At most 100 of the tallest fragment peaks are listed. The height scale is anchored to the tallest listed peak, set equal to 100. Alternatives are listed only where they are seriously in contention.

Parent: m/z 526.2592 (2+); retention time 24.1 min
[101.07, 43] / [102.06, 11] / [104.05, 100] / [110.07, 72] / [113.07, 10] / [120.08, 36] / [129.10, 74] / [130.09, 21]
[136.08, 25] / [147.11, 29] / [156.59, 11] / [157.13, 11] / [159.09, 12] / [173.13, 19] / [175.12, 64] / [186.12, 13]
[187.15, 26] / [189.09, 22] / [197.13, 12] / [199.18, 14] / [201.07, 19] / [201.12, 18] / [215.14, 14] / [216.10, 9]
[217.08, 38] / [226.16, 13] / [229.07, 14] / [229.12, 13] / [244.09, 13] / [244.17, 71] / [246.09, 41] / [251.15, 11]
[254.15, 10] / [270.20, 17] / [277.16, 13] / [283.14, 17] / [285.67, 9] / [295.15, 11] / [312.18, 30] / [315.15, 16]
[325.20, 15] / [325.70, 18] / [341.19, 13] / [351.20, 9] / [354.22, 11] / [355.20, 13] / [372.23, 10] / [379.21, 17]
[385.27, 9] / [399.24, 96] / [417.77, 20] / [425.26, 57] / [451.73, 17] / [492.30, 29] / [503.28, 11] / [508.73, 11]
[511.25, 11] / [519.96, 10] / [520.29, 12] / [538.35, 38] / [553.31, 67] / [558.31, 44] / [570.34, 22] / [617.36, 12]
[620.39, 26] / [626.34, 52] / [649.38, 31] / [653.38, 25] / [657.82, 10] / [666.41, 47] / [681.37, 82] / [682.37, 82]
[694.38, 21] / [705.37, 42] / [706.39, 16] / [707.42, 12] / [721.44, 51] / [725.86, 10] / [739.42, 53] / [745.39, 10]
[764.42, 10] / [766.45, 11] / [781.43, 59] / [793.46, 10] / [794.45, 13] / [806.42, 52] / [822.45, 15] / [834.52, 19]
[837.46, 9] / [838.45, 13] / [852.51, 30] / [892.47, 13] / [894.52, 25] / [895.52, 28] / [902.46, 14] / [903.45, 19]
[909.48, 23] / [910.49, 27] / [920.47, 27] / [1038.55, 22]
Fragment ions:
147.11: y1
244.17: y2
372.23: y3
558.31: y4
705.37: y5
806.42: y6
920.47: y7
246.09: b2
129.10: y1-H2O
130.09: y1-NH3
226.16: y2-H2O
354.22: y3-H2O
355.20: y3-NH3
902.46: y7-H2O
903.45: y7-NH3
451.73: y7-H2O++
229.07: b2-NH3
101.07: immonium Q
104.05: immonium M
120.08: immonium F
159.09: immonium W
Match: MNTFWQPK - 99%
Modifications: none
Molecular formula: C49H70N12O12S
Precursor mass error: +7.8 ppm
Explained intensity: 27%
Bond coverage: 7 of 7
Protein: Uncharacterized protein (DEACI_0712, A0A8S0VVS4)
Taxon: Acididesulfobacillus acetoxydans
Residues whose order the peaks leave open: none
Probably mixed in: RIEPGQLDQLLHR (3+, m/z 525.63): y1 175.12, b2 270.20, y2 312.18, b3 399.24, y3 425.26, y4 538.35, b5 553.31, y5 666.41, b6 681.37, y6 781.43, b7 794.45, y7 894.52, b8 909.48

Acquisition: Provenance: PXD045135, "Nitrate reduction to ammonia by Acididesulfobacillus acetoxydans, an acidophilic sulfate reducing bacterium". The sample was taken from Acididesulfobacillus acetoxydans. Experimental condition: strain: DSM 29876; material: cells; medium: anoxic basal medium with glycerol and yeast extract; time: mid-exponential phase; treatment: nitrate as electron acceptor (20 mM nitrate). enzyme=trypsin. Instrument used: Orbitrap Exploris 480. Fragmentation used: HCD.